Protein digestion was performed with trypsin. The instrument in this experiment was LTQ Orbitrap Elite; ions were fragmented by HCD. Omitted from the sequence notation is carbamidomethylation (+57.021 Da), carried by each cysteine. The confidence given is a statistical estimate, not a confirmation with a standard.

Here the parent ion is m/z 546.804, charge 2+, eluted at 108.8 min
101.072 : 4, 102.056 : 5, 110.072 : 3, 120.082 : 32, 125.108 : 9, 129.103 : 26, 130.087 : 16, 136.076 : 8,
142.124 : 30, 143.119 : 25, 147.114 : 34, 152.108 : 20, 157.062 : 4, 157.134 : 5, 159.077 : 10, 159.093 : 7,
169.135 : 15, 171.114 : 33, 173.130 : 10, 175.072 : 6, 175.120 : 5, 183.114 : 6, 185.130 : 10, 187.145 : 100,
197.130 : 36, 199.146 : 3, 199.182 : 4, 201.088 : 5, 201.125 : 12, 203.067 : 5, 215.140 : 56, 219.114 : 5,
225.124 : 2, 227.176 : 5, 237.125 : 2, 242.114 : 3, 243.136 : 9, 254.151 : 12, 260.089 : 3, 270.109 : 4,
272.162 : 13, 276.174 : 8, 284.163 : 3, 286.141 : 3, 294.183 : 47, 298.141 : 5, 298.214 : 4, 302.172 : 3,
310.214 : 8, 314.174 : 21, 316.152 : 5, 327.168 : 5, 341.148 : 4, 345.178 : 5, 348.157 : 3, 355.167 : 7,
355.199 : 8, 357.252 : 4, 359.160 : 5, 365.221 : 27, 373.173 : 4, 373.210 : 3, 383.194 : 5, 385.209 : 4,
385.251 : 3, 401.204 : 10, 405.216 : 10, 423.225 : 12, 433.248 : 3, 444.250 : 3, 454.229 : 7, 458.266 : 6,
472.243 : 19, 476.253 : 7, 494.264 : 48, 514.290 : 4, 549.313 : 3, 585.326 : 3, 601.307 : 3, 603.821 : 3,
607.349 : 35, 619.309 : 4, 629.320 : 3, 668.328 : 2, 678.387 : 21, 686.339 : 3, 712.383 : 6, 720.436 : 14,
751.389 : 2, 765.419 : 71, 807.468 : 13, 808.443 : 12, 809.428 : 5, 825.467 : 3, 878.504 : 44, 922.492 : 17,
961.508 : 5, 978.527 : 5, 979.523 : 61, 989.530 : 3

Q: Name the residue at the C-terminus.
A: Lysine (K).

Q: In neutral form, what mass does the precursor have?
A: 1091.593 Da = 2 × (m/z − 1.00728).

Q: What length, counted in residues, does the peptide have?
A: 10 residues long.

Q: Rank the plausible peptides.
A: {"LGN(deam)SLLAEFK": "confident"}

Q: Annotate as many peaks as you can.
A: 147.114 [y1] | 294.183 [y2] | 423.225 [y3] | 494.264 [y4] | 607.349 [y5] | 720.436 [y6] | 807.468 [y7] | 922.492 [y8] | 979.523 [y9] | 171.114 [b2] | 286.141 [b3] | 373.173 [b4] | 129.103 [y1-H2O] | 130.087 [y1-NH3] | 276.174 [y2-H2O] | 405.216 [y3-H2O] | 476.253 [y4-H2O] | 961.508 [y9-H2O] | 355.167 [b4-H2O] | 143.119 [a2] | 345.178 [a4] | 260.089 [internal GN(deam)S] | 298.141 [internal N(deam)SL-H2O] | 298.214 [internal LLA] | 314.174 [internal LAE] | 316.152 [internal N(deam)SL] | 348.157 [internal AEF] | 102.056 [E immonium] | 120.082 [F immonium]

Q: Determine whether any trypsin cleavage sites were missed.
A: None.

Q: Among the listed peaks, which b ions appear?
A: b2, b3 and b4.